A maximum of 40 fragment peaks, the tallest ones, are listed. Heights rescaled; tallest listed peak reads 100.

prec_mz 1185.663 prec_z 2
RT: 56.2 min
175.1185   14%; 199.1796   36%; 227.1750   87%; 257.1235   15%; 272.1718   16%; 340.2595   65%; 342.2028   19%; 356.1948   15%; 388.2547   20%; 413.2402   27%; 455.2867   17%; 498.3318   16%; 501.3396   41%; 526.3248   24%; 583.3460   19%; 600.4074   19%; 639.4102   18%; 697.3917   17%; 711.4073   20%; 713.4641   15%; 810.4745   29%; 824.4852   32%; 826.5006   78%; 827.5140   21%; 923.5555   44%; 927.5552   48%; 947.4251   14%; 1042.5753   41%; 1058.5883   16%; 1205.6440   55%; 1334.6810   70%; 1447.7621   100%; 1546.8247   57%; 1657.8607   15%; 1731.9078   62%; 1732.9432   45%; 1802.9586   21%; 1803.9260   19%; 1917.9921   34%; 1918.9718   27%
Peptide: ILLLDAGQVLEYDTPEVLLQK
Estimated confidence: high, 99%
Could also be: none in contention
Modifications: none; Explained intensity: 77%; Cleavages seen: 15 of 20; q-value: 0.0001; Precursor neutral mass: 2369.311 Da; Order not fixed by the main ion series: G7-Q8, P15-E16, L19-K21
What each peak is: y12+ at 1447.7621, b2+ at 227.1750, y7+ at 826.5006, y11+ at 1334.6810, b3+ at 340.2595, y15+ at 1731.9078, y13+ at 1546.8247, y10+ at 1205.6440, y8+ at 927.5552, b9+ at 923.5555, y4+ at 501.3396, y9+ at 1042.5753, a2+ at 199.1796, y17+ at 1917.9921, b8+ at 824.4852, int(LLDA) at 413.2402, y16+ at 1802.9586, y3+ at 388.2547, int(LLD) at 342.2028, y5+ at 600.4074, b6+ at 639.4102, int(LLLD) at 455.2867, y14-NH3+ at 1657.8607, int(AGQ) at 257.1235, int(AGQV) at 356.1948

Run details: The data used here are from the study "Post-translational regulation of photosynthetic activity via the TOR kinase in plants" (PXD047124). Sample from Nicotiana benthamiana. Sample details: material: leaf; treatment: biotin labelling; time: 2 h; extract: streptavidin enrichment of biotinylated proteins. The digesting enzyme was trypsin. Data were collected with HCD fragmentation on Q Exactive.